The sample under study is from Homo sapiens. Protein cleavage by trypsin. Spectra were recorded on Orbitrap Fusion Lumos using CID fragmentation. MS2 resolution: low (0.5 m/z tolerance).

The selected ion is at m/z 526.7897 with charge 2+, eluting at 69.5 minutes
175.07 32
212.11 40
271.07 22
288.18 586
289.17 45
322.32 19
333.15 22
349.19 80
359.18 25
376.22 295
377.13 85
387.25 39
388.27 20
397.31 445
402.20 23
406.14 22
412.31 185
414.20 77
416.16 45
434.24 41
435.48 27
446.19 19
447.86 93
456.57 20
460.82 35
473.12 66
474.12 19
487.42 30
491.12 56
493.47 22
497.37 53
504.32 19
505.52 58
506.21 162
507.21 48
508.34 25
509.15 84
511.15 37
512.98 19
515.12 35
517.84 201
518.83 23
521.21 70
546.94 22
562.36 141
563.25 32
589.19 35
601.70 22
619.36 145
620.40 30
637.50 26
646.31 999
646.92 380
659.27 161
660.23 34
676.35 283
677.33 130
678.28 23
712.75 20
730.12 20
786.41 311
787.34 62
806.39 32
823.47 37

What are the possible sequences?
GTAFGGWK[TMT6plex], firm

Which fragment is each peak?
376.22 is y1, 676.35 is y4, 517.84 is precursor-H2O++, 412.31 is y5++, 659.27 is b7-H2O, 619.36 is y3, 562.36 is y2, 447.86 is y6++, 349.19 is a4, 473.12 is b6-H2O, 491.12 is b6, 416.16 is b5-H2O, 434.24 is b5, 212.11 is b3-H2O, 823.47 is y5, 660.23 is b7-H2O 13C, 806.39 is y5-NH3, 563.25 is y2 13C, 620.40 is y3 13C, 406.14 is a5

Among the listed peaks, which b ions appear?
b5 and b6.